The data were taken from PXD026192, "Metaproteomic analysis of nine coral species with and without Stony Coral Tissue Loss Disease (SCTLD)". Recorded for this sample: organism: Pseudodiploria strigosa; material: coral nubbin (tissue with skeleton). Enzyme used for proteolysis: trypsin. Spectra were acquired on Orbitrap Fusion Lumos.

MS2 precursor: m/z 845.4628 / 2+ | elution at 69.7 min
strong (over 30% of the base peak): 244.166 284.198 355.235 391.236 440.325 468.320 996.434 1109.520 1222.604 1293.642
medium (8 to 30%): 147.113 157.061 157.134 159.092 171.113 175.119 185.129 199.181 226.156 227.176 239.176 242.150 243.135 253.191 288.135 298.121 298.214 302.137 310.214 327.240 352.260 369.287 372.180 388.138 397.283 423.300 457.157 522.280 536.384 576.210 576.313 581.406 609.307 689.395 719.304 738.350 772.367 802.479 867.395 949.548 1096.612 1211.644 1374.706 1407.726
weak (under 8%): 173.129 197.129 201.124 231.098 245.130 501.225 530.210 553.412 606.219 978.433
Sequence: LGLLAILEEESMFPK (high)
Modified residues: none
Elemental formula: C78H128N16O23S
Monoisotopic mass: 1688.9059 Da
Mass error: +3.0 ppm
Backbone bonds with an ion: 13 of 14
Measured neutral mass: 1688.911 Da
Order not shown by the fragments: L1-G2
Fragment matches: 147.113 = y1+, 157.134 = int LA-CO, 171.113 = b2+, 185.129 = int LA, 199.181 = int LL-CO, 226.156 = y2-H2O+, 227.176 = int LL, 243.135 = int LE, 244.166 = y2+, 245.130 = int FP, 284.198 = b3+, 298.214 = int LLA, 355.235 = int GLLA, 369.287 = a4+, 372.180 = int LEE, 388.138 = int EEE, 391.236 = y3+, 397.283 = b4+, 440.325 = a5+, 468.320 = b5+, 522.280 = y4+, 553.412 = a6+, 581.406 = b6+, 609.307 = y5+, 738.350 = y6+, 867.395 = y7+, 978.433 = y8-H2O+, 996.434 = y8+, 1109.520 = y9+, 1222.604 = y10+, 1293.642 = y11+